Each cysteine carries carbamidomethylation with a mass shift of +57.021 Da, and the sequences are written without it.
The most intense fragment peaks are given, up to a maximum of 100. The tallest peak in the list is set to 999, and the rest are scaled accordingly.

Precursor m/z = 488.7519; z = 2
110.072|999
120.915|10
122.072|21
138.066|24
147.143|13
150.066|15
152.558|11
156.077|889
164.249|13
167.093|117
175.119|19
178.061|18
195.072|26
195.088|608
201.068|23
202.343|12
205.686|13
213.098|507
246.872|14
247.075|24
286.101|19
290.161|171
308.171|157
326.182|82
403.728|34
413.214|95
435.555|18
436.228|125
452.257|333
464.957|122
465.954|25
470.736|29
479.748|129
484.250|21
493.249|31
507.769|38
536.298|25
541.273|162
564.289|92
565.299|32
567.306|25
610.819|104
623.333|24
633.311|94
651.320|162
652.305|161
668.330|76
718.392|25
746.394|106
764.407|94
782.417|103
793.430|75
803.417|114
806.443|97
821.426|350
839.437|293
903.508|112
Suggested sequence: HGLQGASLGH
Certainty: 0.99
Modified residues: none
Chemical formula: C41H65N15O13
Precursor mass error: +0.6 ppm
Cleavages seen: 9 of 9
Protein: Transcription factor Gibbin (AHDC1, Q5TGY3)
Position in protein: 1427-1436
Order not shown by the fragments: none
Peak identities: immonium H = 110.072, y1-H2O = 138.066, y1 = 156.077, a2 = 167.093, b2 = 195.088, y2 = 213.098, b3-H2O = 290.161, b3 = 308.171, y3 = 326.182, y4 = 413.214, b4 = 436.228, parent-H2O++ = 479.748, y5 = 484.250, b5 = 493.249, a6 = 536.298, y6 = 541.273, b6 = 564.289, b7-H2O = 633.311, b7 = 651.320, y7-NH3 = 652.305, b8-H2O = 746.394, b8 = 764.407, y8 = 782.417, a9 = 793.430, b9-H2O = 803.417, b9 = 821.426, y9 = 839.437

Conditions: The biological source of the sample is Homo sapiens. Ions fragmented via HCD.